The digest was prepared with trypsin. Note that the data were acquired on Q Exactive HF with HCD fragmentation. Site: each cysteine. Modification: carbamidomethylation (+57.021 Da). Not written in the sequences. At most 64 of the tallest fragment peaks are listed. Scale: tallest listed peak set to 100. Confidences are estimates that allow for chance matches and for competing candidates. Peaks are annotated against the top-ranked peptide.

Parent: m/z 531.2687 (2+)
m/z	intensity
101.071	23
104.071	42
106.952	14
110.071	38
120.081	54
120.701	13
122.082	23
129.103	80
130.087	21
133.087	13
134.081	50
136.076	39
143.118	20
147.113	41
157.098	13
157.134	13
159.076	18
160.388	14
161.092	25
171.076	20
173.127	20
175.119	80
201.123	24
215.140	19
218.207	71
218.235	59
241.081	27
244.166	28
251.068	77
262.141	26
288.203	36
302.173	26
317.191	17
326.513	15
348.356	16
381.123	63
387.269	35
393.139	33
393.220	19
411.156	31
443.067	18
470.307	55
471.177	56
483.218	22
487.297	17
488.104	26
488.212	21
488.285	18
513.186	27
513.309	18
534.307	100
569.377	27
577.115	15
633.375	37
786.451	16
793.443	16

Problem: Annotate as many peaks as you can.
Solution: imm(Q) (101.07), y1 (175.12), b2 (241.08), y2 (288.20), y5 2+ (317.19), y3 (387.27), b4-H2O (411.16), y4-CH4SO (470.31), y4 (534.31), y5-CH4SO (569.38), y5 (633.38)

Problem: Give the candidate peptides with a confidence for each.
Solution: [-17.0265]-QESTVM[+15.9949]VLR - 99%

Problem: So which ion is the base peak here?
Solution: The ion at m/z 534.307 is y4, corresponding to the last 4 residues (MVLR), charge 1+.

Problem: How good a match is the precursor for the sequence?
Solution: Calculated m/z 531.2684 implies an error of +0.5 ppm.

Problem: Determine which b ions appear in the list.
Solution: b2.